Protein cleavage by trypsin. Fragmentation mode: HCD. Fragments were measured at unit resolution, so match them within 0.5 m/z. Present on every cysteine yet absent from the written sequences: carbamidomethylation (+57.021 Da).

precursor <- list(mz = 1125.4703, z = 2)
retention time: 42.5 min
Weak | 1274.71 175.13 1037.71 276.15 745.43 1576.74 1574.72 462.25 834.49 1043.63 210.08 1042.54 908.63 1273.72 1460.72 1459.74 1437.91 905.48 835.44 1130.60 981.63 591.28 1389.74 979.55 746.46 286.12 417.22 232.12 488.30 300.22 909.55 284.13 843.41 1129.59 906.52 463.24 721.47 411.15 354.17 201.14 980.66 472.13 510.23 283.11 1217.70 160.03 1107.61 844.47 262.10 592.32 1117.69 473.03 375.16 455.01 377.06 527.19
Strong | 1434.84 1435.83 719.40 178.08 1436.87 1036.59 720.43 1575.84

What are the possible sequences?
LSTDCVDADGSSHADGAEWTR - near certain

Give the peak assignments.
175.13 -> y1+, 201.14 -> b2+, 276.15 -> y2+, 284.13 -> b3-H2O+, 417.22 -> b4+, 462.25 -> y3+, 591.28 -> y4+, 719.40 -> y6+, 720.43 -> y6+ iso1, 834.49 -> y7+, 905.48 -> y8+, 906.52 -> y8+ iso1, 908.63 -> y17-H2O++, 1042.54 -> y9+, 1129.59 -> y10+, 1273.72 -> y12+, 1459.74 -> y14+, 1460.72 -> y14+ iso1, 1574.72 -> y15+

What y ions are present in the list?
y1, y2, y3, y4, y6, y7, y8, y9, y10, y12, y14 and y15.

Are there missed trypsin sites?
Missed cleavages: none.